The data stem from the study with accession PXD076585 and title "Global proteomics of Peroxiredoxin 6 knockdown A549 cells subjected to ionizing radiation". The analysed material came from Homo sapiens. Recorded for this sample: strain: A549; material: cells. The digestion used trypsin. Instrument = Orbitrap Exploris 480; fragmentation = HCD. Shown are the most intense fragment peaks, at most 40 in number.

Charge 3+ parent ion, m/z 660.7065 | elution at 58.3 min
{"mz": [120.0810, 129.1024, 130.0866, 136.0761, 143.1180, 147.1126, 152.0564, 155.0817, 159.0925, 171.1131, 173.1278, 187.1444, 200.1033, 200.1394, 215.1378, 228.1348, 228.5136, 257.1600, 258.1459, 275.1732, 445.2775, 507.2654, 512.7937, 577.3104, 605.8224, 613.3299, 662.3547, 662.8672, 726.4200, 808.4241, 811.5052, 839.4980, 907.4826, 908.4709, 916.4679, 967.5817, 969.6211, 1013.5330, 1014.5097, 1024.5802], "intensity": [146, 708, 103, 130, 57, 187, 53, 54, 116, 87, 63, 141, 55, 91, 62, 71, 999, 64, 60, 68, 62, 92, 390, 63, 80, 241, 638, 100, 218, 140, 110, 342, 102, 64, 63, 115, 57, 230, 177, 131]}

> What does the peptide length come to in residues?
17 amino acid residues.

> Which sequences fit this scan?
REVIDLLKPDQVEGIQK
Estimated confidence: 0.99
Other possibilities: nothing close

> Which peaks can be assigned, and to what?
y1-H2O (129.1024); b7 (839.4980); b5 (613.3299); y9 (1013.5330); b6 (726.4200); y1 (147.1126); b8 (967.5817); a7 (811.5052); y1-NH3 (130.0866); y9 2+ (507.2654); y2 (275.1732); y2-H2O (257.1600); y8 (916.4679); y4 (445.2775); y2-NH3 (258.1459)

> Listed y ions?
y1, y2, y4, y8 and y9.

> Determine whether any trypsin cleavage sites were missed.
The count is 1, after R1.

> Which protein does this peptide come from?
Kinectin (KTN1, Q86UP2), residues 249 to 265.

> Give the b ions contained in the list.
b5, b6, b7 and b8.